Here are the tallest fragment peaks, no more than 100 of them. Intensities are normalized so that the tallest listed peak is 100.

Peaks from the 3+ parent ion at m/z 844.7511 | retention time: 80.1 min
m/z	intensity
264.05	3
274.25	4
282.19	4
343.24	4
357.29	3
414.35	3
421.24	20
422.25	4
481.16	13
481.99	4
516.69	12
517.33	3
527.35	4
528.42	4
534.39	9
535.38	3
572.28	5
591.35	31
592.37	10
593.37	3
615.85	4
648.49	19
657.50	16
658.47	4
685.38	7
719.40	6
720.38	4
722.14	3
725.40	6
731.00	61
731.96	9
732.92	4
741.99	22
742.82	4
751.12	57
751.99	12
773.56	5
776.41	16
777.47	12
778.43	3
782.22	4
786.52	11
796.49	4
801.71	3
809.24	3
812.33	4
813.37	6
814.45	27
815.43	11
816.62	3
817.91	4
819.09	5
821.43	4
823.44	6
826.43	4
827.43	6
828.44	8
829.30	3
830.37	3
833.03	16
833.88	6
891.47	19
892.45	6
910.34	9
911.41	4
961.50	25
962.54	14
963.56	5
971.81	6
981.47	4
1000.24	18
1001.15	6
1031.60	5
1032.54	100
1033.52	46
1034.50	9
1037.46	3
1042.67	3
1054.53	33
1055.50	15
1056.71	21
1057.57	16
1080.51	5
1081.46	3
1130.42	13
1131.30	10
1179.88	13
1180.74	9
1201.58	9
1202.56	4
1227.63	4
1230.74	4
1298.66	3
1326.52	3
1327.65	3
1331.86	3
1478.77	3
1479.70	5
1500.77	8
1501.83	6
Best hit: [TMT6plex]-GGNNLEFAPTTFYDGQGLM[Oxidation]VR (0.99)
Modifications: a TMT 6/10/11-plex tag on the N-terminus and oxidation on M19
Monoisotopic mass: 2531.2318 Da
Matched intensity: 67%
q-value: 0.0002
Source protein: Extracellular solute-binding protein, family 3 (Synpcc7942_0246, Q31RP1)
Fragment assignments: 274.25 (y_2); 421.24 (y_3); 422.25 (y_3+i); 534.39 (y_4); 535.38 (y_4+i); 572.28 (b_4); 591.35 (y_5); 592.37 (y_5+i); 615.85 (b_10^2); 657.50 (b_11-18^2 or a_5); 685.38 (b_5); 719.40 (y_6); 731.00 (b_12-18^2); 741.99 (y_13-18^2); 751.12 (y_13^2); 776.41 (y_7); 786.52 (y_14^2); 796.49 (b_6-18); 814.45 (b_6); 815.43 (b_6+i); 821.43 (b_13^2); 891.47 (y_8); 892.45 (y_8+i); 961.50 (b_7); 962.54 (b_7+i); 1000.24 (b_17^2); 1032.54 (b_8); 1033.52 (b_8+i); 1037.46 (y_9-17); 1054.53 (y_9); 1055.50 (y_9+i); 1056.71 (b_18^2); 1130.42 (b_19^2); 1179.88 (b_20^2); 1201.58 (y_10); 1202.56 (y_10+i); 1230.74 (b_10); 1478.77 (b_12); 1500.77 (y_13); 1501.83 (y_13+i)

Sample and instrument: The analysed material came from Synechococcus elongatus PCC 7942 = FACHB-805. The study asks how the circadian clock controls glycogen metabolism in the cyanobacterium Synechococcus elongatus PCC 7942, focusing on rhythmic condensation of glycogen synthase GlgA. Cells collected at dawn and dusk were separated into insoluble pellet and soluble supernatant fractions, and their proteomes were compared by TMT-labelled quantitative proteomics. Recorded for this sample: strain: PCC 7942; time: dawn; extract: soluble supernatant fraction. The enzyme used for digestion was trypsin. For these measurements the instrument was Orbitrap Fusion Lumos and fragmentation was done by CID. Fragment m/z values are accurate only to about 0.5.